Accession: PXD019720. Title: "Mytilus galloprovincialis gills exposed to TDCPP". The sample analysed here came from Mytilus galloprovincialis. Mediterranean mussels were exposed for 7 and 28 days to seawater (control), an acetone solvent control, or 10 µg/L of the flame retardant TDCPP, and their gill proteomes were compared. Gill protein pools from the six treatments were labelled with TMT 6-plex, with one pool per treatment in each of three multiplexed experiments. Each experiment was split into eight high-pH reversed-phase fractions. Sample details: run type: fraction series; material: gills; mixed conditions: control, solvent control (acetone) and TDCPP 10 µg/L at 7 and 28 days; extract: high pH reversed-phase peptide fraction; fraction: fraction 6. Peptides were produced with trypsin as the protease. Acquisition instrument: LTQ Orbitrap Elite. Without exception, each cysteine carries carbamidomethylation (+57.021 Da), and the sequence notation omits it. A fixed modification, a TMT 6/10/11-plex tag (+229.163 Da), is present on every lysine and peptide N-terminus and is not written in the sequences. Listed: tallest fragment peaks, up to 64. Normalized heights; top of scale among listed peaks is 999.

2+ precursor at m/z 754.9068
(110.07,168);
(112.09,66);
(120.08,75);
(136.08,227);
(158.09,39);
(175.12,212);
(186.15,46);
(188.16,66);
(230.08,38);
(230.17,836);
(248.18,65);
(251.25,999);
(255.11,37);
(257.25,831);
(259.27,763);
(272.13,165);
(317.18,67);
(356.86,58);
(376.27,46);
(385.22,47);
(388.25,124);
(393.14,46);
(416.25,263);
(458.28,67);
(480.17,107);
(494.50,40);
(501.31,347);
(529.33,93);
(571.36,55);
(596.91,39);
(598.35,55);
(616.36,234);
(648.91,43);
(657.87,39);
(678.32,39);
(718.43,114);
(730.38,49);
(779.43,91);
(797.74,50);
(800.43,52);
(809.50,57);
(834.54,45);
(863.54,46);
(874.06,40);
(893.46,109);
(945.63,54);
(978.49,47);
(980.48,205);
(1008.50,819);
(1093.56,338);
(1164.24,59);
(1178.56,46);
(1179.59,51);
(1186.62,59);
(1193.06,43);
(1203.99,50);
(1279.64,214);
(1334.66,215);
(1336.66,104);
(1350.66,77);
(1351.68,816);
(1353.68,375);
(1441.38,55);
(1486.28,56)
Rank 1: WISYNDVLNR
Estimated probability: 99%
Could also be: none in contention
Modifications: only the fixed ones
Calculated mass: 1507.7986 Da
Precursor mass error: +0.3 ppm
Bond coverage: 6 of 9
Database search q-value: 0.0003
Protein match: Long-chain-fatty-acid--CoA ligase (MGAL_10B018154, A0A8B6BMF4)
Location: 105-114
Protein's organism: Mytilus galloprovincialis
Order not fixed by the main ion series: N5-D6, V7-N9
Ion assignments: 112.09 = imm R-NH3, 136.08 = imm Y, 158.09 = y1-NH3, 175.12 = y1, 230.17 = intact tag, 272.13 = y2-NH3, 385.22 = y3-NH3, 388.25 = a1, 393.14 = internal YND, 416.25 = b1, 480.17 = internal SYND, 501.31 = y4, 529.33 = b2, 598.35 = b3-H2O, 616.36 = b3, 730.38 = y6, 779.43 = b4, 980.48 = y8, 1008.50 = b6, 1093.56 = y9